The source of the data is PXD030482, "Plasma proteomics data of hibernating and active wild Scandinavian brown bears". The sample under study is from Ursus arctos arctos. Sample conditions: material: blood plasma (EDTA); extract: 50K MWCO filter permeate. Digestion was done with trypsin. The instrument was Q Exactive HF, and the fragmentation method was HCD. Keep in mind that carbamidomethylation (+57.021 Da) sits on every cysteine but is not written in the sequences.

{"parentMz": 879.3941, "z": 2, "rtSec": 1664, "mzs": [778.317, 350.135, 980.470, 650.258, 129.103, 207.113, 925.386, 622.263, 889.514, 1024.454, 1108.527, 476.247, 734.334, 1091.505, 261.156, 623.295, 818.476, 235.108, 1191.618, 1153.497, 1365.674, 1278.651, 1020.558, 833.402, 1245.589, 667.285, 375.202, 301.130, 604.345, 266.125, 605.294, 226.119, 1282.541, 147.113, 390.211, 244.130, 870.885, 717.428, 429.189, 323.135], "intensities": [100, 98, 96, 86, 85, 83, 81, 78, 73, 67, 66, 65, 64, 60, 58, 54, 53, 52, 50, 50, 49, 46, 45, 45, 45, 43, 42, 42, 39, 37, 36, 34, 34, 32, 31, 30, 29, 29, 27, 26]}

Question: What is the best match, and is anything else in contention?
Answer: SFDYHQFVEETNNK
Estimated confidence: 99%
Other candidates: none in contention

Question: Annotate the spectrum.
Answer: b6 (778.317); b3 (350.135); y8 (980.470); b5 (650.258); y1-H2O (129.103); a2 (207.113); b7 (925.386); a5 (622.263); b8 (1024.454); y9 (1108.527); y4 (476.247); y6 (734.334); y9-NH3 (1091.505); y2 (261.156); y10++ (623.295); b2 (235.108); b9 (1153.497); y7 (833.402); y10 (1245.589); y3 (375.202); int YH (301.130); int HQ (266.125); y5 (605.294); b10 (1282.541); y1 (147.113); y2-NH3 (244.130); prec-NH3++ (870.885); int YHQ (429.189)

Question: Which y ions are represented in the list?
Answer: y1, y2, y3, y4, y5, y6, y7, y8, y9 and y10.